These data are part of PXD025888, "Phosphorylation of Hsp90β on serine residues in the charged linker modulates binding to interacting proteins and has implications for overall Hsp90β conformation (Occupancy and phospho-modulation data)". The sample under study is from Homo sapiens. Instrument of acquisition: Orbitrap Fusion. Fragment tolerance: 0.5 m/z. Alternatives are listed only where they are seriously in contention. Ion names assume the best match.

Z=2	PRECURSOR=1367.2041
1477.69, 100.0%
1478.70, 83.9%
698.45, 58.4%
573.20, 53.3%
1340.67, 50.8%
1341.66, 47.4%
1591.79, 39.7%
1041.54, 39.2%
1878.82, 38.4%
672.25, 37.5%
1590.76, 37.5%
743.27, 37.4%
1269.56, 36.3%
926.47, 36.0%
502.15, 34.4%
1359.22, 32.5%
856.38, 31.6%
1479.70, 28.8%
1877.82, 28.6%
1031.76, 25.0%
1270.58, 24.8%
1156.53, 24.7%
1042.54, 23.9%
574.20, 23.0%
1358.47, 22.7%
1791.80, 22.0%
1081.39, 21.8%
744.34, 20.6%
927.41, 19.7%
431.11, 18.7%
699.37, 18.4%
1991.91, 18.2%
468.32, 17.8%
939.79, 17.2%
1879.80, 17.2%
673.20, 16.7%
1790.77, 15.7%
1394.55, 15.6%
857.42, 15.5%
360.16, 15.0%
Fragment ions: 468.32 -> y4 | 698.45 -> y6 | 926.47 -> y8 | 1041.54 -> y9 | 1156.53 -> y10 | 1269.56 -> y11 | 1340.67 -> y12 | 1477.69 -> y13 | 1590.76 -> y14 | 1877.82 -> y17 | 939.79 -> y17(2+) | 1031.76 -> y19(2+) | 1081.39 -> y20(2+) | 360.16 -> b3 | 431.11 -> b4 | 502.15 -> b5 | 573.20 -> b6 | 672.25 -> b7 | 743.27 -> b8 | 856.38 -> b9 | 1790.77 -> y16 or b18-17 | 1358.47 -> precursor-18(2+) | 574.20 -> b6 iso1 | 673.20 -> b7 iso1 | 699.37 -> y6 iso1 | 744.34 -> b8 iso1 | 857.42 -> b9 iso1 | 927.41 -> y8 iso1 | 1042.54 -> y9 iso1 | 1270.58 -> y11 iso1 | 1341.66 -> y12 iso1 | 1478.70 -> y13 iso1 | 1591.79 -> y14 iso1 | 1878.82 -> y17 iso1
Putative peptide: DDEAAAVALSSLIHALDDLDMVAIVR[Label:13C(6)15N(4)]
Match confidence: 0.99
PTMs: a heavy SILAC label on R26; Formula: C111[13C]6H195N27[15N]4O41S; Theoretical neutral mass: 2732.3930 Da; Mass error: +0.2 ppm; Share of listed intensity explained: 89%; Protein's organism: Homo sapiens; Precursor neutral mass: 2732.394 Da; Order not fixed by the main ion series: D1-E3, S10-L12, L19-D20, M21-V22, A23-R26